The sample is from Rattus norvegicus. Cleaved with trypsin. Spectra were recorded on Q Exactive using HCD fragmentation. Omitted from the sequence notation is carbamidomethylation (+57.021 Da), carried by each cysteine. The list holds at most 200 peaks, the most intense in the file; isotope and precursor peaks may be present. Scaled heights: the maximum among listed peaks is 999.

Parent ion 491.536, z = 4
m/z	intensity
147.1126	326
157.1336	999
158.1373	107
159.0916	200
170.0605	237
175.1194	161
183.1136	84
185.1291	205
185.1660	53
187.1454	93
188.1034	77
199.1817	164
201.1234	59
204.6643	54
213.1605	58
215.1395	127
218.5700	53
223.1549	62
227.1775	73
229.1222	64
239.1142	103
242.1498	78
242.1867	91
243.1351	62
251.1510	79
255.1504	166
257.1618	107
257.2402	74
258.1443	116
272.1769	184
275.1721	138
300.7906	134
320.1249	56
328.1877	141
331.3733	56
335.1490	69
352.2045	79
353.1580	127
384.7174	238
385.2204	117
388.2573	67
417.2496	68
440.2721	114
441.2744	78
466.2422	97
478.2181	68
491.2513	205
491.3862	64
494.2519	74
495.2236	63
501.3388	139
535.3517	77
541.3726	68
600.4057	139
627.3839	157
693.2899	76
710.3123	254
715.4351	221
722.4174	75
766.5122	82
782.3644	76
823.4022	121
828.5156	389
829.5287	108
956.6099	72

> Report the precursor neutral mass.
It is 1962.115 Da, since (m/z − 1.00728) × 4 gives that value.

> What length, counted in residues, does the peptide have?
It has 17 residues.

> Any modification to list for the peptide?
Negative.

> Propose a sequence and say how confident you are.
ALNTHIEDLKLDVLLQK (confidence 99%)

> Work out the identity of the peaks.
147.1126 y1, 157.1336 a2, 158.1373 a2 iso1, 185.1291 b2, 257.1618 y2-H2O, 258.1443 y2-NH3, 275.1721 y2, 328.1877 internal-LDV, 353.1580 internal-NTH, 388.2573 y3, 466.2422 internal-LNTH, 501.3388 y4, 535.3517 y9^2, 600.4057 y5, 715.4351 y6, 828.5156 y7, 956.6099 y8

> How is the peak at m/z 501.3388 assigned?
At m/z 501.3388 the ion is y4, which denotes the last 4 residues (LLQK), charge 1+.

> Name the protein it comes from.
Regulator of microtubule dynamics protein 2 (Rmdn2, Q498D5), residues 171 to 187; it is shared, with other genes numbering 1.

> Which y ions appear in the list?
y1, y2, y3, y4, y5, y6, y7, y8 and y9.